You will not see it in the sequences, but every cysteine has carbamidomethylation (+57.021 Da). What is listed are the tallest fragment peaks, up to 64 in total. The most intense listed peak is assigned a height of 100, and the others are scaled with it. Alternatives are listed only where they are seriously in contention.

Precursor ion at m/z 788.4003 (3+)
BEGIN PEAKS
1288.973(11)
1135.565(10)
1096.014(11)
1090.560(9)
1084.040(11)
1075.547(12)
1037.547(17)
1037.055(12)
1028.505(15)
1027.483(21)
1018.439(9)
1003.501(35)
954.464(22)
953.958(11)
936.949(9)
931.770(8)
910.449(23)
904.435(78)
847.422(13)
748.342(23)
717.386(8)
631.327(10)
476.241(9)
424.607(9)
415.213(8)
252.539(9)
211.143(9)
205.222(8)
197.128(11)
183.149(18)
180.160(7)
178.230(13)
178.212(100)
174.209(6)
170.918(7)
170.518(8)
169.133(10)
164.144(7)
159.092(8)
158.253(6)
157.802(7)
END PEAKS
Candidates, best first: {"VPLFSPNFSEK[GG]VGVAFDHMK": "90%"}
Mods: a diglycine remnant of ubiquitin on K11 | Error: +0.5 ppm | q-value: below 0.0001 | Taxon: Homo sapiens | Order not shown by the fragments: V1-P2, P6-K11, A15-D17, H18-K20
Peak identities:
904.435	y8
1003.501	y9
910.449	y15++
748.342	y6
954.464	y16++ iso1
1027.483	y17++
847.422	y7
953.958	y16++
197.128	b2
1084.040	y18++
169.133	a2
415.213	y3

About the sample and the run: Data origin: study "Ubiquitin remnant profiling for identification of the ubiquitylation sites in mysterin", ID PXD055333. The material is from Homo sapiens. Recorded for this sample: strain: HEK293T; material: cells; genotype: mysterin RING finger mutant (H4014N) overexpression; extract: K-ε-GG ubiquitin remnant peptide enrichment. The digesting enzyme was trypsin. Acquisition details: instrument Orbitrap Fusion Lumos, fragmentation HCD.